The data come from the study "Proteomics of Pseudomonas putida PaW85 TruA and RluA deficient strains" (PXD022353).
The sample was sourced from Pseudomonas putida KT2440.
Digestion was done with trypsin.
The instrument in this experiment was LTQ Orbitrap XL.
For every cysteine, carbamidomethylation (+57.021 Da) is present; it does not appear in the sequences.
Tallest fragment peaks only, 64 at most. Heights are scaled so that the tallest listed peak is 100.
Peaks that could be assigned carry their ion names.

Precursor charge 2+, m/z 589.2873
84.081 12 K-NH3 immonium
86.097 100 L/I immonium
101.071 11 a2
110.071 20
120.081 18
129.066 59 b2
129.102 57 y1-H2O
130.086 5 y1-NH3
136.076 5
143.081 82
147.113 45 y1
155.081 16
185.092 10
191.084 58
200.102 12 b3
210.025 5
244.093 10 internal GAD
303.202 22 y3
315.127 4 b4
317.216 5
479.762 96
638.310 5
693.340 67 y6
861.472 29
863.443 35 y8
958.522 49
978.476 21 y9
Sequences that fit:
#1 AGADGICMVGVK (0.99)
Modifications: only the fixed ones | Monoisotopic mass: 1176.5631 Da | Share of listed intensity explained: 54% | Bonds covered: 6 of 11 | Protein: Oxaloacetate decarboxylase (PP_1389, Q88N27) | Protein's organism: Pseudomonas putida | Observed mass: 1176.560 Da | Stretches of unproven order: A1-G2, G5-I6, C7-V9, G10-V11